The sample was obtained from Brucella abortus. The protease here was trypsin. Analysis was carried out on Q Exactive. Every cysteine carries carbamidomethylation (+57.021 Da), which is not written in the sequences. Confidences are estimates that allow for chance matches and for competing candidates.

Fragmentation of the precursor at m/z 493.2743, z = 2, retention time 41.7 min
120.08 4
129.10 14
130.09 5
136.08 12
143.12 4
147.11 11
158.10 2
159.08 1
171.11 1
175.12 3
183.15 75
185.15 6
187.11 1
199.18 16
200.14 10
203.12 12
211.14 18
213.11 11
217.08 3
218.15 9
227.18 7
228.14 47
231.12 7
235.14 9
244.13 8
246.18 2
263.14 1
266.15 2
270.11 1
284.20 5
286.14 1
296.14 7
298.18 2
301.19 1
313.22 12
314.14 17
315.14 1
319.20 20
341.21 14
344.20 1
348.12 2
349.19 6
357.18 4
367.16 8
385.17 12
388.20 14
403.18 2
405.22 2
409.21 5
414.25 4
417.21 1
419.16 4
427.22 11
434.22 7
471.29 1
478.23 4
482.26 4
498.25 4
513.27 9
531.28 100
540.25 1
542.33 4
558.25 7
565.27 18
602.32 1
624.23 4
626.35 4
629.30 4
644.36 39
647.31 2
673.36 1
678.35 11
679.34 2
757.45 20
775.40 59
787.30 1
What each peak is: y1 at 147.11; y2 at 218.15; y3 at 349.19; y4 at 478.23; y5 at 565.27; y6 at 678.35; y7 at 775.40; y7 2+ at 388.20; b2 at 211.14; y1-H2O at 129.10; y1-NH3 at 130.09; y2-H2O at 200.14; a2 at 183.15; internal-PLS at 298.18; internal-SEM at 348.12; internal-SEMA at 419.16; internal-PLSE at 427.22; internal-PLSEMA at 629.30
Likeliest peptide: PIPLSEMAK
Conf.: confident
Calculated monoisotopic mass: 984.5314 Da | Intensity explained: 36% | Bonds covered: 7 of 8 | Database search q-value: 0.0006 | Protein match: Fructose-1,6-bisphosphate aldolase (fbaA, Q578Z2) | Location: 334-342 | Protein's organism: Brucella abortus | Order not fixed by the main ion series: P1-I2